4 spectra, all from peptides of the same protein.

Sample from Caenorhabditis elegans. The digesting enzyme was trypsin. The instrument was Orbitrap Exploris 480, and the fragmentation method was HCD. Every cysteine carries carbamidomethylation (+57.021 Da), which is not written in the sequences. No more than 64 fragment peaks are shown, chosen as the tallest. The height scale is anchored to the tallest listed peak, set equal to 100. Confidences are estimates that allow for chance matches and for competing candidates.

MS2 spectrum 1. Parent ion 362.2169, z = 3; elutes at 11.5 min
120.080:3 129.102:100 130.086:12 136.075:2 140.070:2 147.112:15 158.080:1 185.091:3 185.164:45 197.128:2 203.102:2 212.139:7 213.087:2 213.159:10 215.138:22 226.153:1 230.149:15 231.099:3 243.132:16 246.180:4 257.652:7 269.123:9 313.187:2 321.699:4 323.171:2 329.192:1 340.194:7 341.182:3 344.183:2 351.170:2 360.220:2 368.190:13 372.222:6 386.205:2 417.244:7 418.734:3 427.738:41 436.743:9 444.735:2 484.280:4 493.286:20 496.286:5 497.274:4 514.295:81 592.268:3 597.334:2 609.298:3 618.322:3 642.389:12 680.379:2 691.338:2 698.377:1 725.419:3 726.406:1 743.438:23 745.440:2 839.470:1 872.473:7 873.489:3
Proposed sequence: VLETKPGNVK - 99%
Annotated peaks: {"129.102": "y1-H2O", "130.086": "y1-NH3", "147.112": "y1", "185.164": "a2", "212.139": "internal TK-H2O", "213.159": "b2", "215.138": "internal LE-CO", "226.153": "internal KP", "230.149": "internal TK", "243.132": "internal LE", "246.180": "y2", "257.652": "y5++", "269.123": "internal PGN", "313.187": "y6-NH3++", "321.699": "y6++", "329.192": "y9+++", "344.183": "internal LET", "360.220": "y3", "368.190": "internal PGNV", "372.222": "y7++", "417.244": "y4", "427.738": "y8-H2O++", "436.743": "y8++", "484.280": "y9-H2O++", "493.286": "y9++", "497.274": "y5-NH3", "514.295": "y5", "642.389": "y6", "725.419": "b7", "726.406": "y7-NH3", "743.438": "y7", "872.473": "y8"}

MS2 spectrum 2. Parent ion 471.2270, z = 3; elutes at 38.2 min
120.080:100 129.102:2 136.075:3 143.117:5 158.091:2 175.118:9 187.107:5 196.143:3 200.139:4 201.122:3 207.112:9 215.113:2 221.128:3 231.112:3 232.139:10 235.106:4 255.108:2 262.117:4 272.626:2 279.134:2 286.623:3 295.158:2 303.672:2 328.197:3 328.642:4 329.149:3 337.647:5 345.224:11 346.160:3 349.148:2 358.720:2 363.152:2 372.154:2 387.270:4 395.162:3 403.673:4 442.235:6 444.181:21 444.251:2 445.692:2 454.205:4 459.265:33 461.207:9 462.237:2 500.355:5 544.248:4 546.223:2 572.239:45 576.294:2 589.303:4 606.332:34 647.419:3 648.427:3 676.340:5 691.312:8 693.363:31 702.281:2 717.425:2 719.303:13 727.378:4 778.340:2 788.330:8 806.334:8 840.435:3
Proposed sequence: DRGDQFSFNLGR - 99%
Annotated peaks: {"120.080": "immonium F", "158.091": "y1-NH3", "175.118": "y1", "207.112": "internal FS-CO", "215.113": "y2-NH3", "232.139": "y2", "235.106": "internal FS", "255.108": "b2-NH3", "262.117": "internal FN", "286.623": "b5++", "295.158": "y5-NH3++", "303.672": "y5++", "328.197": "y3-NH3", "345.224": "y3", "349.148": "internal SFN", "395.162": "b7-NH3++", "403.673": "b7++", "442.235": "y4-NH3", "444.181": "b4", "459.265": "y4", "544.248": "a5", "572.239": "b5", "589.303": "y5-NH3", "606.332": "y5", "676.340": "y6-NH3", "691.312": "a6", "693.363": "y6", "702.281": "b6-NH3", "719.303": "b6", "778.340": "a7", "788.330": "b7-H2O", "806.334": "b7", "840.435": "y7"}

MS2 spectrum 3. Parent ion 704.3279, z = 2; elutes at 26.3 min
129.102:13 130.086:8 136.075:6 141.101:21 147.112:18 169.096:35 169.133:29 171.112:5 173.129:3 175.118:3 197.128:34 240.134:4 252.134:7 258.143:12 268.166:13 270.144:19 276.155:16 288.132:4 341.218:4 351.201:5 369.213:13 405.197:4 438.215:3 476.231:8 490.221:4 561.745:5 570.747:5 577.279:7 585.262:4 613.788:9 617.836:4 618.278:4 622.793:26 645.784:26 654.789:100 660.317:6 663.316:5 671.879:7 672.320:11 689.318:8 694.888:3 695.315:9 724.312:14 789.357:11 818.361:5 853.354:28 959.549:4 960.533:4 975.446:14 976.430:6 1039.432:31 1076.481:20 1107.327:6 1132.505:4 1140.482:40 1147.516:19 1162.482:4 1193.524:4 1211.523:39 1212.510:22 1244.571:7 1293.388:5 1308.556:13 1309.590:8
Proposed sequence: VPATWEM[Oxidation]TAEEK - 99%
Annotated peaks: {"129.102": "y1-H2O", "130.086": "y1-NH3", "141.101": "internal PA-CO", "147.112": "y1", "169.096": "internal PA", "169.133": "a2", "197.128": "b2", "252.134": "internal PAT-H2O", "258.143": "y2-H2O", "268.166": "b3", "270.144": "internal PAT", "276.155": "y2", "288.132": "internal TW", "341.218": "a4", "351.201": "b4-H2O", "369.213": "b4", "405.197": "y3", "476.231": "y4", "561.745": "y9-H2O++", "570.747": "y9++", "577.279": "y5", "585.262": "internal PATWE", "622.793": "y11-CH4SO++", "645.784": "y11-H2O++", "654.789": "y11++", "660.317": "y6-CH4SO", "672.320": "parent-CH4SO++", "695.315": "parent-H2O++", "724.312": "y6", "789.357": "y7-CH4SO", "853.354": "y7", "1039.432": "y8", "1076.481": "y9-CH4SO", "1132.505": "b10", "1140.482": "y9", "1147.516": "y10-CH4SO", "1193.524": "y10-H2O", "1211.523": "y10", "1244.571": "y11-CH4SO", "1308.556": "y11"}

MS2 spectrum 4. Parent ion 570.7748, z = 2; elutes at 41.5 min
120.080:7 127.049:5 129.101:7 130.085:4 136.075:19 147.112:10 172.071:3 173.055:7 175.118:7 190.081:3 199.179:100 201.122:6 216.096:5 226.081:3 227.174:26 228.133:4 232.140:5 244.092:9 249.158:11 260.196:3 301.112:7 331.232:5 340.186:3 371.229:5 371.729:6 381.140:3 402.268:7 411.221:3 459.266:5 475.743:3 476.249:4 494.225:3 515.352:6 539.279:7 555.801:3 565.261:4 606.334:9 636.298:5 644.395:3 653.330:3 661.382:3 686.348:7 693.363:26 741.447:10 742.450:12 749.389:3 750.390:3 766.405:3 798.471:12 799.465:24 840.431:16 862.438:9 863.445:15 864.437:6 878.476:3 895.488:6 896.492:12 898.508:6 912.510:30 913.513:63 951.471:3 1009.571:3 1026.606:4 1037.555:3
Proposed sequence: GDQFSFNLGR - 99%
Annotated peaks: {"120.080": "immonium F", "173.055": "b2", "175.118": "y1", "232.140": "y2", "301.112": "b3", "459.266": "y4", "475.743": "y8-H2O++", "606.334": "y5", "693.363": "y6", "840.431": "y7", "951.471": "y8-NH3"}

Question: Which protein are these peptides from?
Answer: peptidylprolyl isomerase (fkb-6, O45418).

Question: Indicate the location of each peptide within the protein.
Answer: DRGDQFSFNLGR (55-66), GDQFSFNLGR (57-66), VPATWEMTAEEK (239-250), VLETKPGNVK (329-338).

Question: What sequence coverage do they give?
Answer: That is 34 of 431 residues, so 8%.